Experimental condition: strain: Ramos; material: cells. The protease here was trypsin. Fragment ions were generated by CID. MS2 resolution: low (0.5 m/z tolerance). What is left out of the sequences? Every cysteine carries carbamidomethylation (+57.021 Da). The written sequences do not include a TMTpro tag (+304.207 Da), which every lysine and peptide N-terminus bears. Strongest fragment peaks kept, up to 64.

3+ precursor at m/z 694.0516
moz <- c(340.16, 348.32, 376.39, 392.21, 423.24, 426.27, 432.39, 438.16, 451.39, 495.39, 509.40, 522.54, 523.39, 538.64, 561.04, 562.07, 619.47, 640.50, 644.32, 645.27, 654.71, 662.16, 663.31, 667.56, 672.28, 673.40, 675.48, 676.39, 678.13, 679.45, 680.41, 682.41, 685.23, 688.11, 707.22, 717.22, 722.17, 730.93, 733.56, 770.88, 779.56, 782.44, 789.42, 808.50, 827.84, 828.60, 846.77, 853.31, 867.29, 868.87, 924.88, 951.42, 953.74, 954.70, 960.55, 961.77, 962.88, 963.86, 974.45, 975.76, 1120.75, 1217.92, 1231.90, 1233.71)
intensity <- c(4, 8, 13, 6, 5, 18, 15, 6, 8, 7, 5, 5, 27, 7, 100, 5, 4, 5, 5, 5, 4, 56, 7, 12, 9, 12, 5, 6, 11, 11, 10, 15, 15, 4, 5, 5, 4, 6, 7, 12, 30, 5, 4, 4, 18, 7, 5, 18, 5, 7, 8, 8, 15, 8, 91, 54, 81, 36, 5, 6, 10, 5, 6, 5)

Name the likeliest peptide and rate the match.
AFPPGADGAELAPRPGPR (0.99)

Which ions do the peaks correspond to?
- 426.27: y(4)
- 679.45: y(6)
- 432.39: y(8)++
- 1120.75: y(11)
- 561.04: y(11)++
- 682.41: y(14)++
- 730.93: y(15)++
- 779.56: y(16)++
- 853.31: y(17)++
- 376.39: b(1)
- 523.39: b(2)
- 960.55: b(7)
- 827.84: b(14)++
- 953.74: b(17)++
- 733.56: y(7)-NH3
- 673.40: y(14)-H2O++
- 348.32: a(1)
- 495.39: a(2)

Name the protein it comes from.
Coiled-coil domain-containing protein 117 (CCDC117, Q8IWD4), residues 31 to 48.